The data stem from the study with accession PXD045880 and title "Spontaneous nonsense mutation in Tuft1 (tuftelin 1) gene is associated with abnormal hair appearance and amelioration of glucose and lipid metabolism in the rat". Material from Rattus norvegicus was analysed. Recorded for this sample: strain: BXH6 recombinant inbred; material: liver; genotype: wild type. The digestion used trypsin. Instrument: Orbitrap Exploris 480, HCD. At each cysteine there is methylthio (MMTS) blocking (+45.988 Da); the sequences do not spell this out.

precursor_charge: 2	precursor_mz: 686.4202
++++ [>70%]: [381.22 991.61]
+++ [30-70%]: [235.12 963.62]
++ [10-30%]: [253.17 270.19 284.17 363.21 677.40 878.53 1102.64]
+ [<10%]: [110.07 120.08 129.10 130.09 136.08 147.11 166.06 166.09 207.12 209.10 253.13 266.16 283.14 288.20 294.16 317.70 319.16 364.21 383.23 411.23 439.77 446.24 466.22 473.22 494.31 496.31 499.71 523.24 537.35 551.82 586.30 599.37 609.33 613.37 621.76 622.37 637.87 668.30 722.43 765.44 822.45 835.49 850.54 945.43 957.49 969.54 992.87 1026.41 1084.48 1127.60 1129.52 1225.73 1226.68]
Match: IRPVAPMLIPHK
Assignment confidence: 0.99
Modified residues: none
Chemical formula: C64H110N18O13S
Monoisotopic mass: 1370.8220 Da
Error: +2.8 ppm
Explained intensity: 78%
Measured neutral mass: 1370.826 Da
Order not shown by the fragments: I1-R2, P3-A5
Ion assignments: 147.11 [y1 +K]; 284.17 [y2 +H]; 381.22 [y3 +P]; 494.31 [y4 +I]; 835.49 [y7 +PML]; 1102.64 [y10 +PVA]; 551.82 [y10^2]; 270.19 [b2 +IR]; 537.35 [b5 +PVA]; 317.70 [b6^2 +P]; 765.44 [b7 +M]; 383.23 [b7^2]; 878.53 [b8 +L]; 439.77 [b8^2]; 991.61 [b9 +I]; 496.31 [b9^2]; 1225.73 [b11 +PH]; 613.37 [b11^2]; 129.10 [y1-18]; 130.09 [y1-17]; 266.16 [y2-18]; 363.21 [y3-18]; 253.17 [b2-17]; 850.54 [a8]; 963.62 [a9]; 207.12 [internal-PH-28]; 235.12 [internal-PH]; 110.07 [immonium H]